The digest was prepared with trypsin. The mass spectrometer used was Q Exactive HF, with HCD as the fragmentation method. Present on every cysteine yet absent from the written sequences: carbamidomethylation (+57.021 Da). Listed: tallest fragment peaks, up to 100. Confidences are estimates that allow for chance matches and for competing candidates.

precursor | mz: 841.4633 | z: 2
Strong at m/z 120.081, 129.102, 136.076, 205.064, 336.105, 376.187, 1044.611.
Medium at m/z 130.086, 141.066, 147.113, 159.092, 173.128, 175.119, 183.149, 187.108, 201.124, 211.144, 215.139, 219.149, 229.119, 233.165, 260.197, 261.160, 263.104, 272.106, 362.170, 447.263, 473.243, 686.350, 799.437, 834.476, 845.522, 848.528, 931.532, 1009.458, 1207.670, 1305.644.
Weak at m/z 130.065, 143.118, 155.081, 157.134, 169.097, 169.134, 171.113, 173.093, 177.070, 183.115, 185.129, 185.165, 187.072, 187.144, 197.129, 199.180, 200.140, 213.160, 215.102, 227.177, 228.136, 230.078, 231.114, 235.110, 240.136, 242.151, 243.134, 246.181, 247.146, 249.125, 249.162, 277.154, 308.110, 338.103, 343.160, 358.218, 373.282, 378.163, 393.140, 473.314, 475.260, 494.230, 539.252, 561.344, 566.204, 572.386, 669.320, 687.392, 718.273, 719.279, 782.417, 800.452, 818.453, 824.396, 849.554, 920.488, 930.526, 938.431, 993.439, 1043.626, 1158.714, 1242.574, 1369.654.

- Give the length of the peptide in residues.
  Its length is 14 residues.

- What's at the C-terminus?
  K, that is, lysine.

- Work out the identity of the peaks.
  y1 +K at 147.113, y2 +V at 246.181, y4 +NI at 473.314, y5 +V at 572.386, y6 +D at 687.392, y7 +F at 834.476, y9 +PL at 1044.611, y10 +Y at 1207.670, b2 +LF at 261.160, b3 +D at 376.187, b4 +V at 475.260, y1-H2O at 129.102, y1-NH3 at 130.086, y8-NH3 at 930.526, b11-H2O at 1305.644, a2 at 233.165, a4 at 447.263, FDV internal at 362.170, PLFD internal at 473.243, PLFDVN internal at 686.350, imm(F) at 120.081, imm(Y) at 136.076

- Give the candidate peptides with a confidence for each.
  {"LFDVYPLFDVNIVK": 0.99}

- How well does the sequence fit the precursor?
  Theoretical m/z 841.4636; mass error -0.4 ppm.

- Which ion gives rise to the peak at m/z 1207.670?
  What appears at m/z 1207.670 is y10, namely the last 10 residues (YPLFDVNIVK), charge 1+.

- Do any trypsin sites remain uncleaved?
  Zero.

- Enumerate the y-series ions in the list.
  y1, y2, y4, y5, y6, y7, y9 and y10.